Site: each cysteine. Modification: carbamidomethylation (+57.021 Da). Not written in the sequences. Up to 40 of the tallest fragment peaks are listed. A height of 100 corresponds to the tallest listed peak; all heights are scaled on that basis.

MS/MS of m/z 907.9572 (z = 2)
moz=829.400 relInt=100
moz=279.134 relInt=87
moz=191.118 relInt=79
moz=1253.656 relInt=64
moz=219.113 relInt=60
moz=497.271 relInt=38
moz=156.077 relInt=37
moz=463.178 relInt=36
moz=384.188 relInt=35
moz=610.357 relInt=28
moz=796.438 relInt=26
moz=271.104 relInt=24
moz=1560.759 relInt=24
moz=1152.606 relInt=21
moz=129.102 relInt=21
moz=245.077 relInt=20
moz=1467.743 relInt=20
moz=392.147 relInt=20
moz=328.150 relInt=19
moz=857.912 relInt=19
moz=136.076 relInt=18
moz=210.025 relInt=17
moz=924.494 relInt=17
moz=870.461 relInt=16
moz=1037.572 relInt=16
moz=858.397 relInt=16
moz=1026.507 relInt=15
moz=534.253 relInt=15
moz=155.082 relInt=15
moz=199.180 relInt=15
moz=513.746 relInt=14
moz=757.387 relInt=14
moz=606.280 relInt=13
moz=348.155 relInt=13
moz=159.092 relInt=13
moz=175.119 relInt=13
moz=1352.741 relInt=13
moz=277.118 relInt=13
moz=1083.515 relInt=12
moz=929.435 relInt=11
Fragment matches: y1 at 156.077; y2 at 271.104; y3 at 384.188; y4 at 497.271; y5 at 610.357; y6 at 796.438; y7 at 924.494; y8 at 1037.572; y9 at 1152.606; y10 at 1253.656; y12 at 1467.743; b2 at 219.113; b3 at 348.155; b4 at 463.178; a2 at 191.118; internal EN[+0.9840] at 245.077; internal FE at 277.118; internal FEN[+0.9840] at 392.147; imm(W) at 159.092
Candidate sequences:
1) AFEN[+0.9840]VTDLQWLILDH	highly likely, 90%
Explained intensity: 54% | Backbone bonds with an ion: 13 of 14 | Source protein: Lumican (LUM, P51884) | Position in protein: 85-99 | Order not fixed by the main ion series: A1-F2

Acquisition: The sample analysed here came from Homo sapiens. Recorded for this sample: material: lung tissue; clinical group: lung adenocarcinoma tumor; method: nanoLC-MS/MS, Q Exactive Plus, data-dependent, label-free. Fragmentation type: HCD.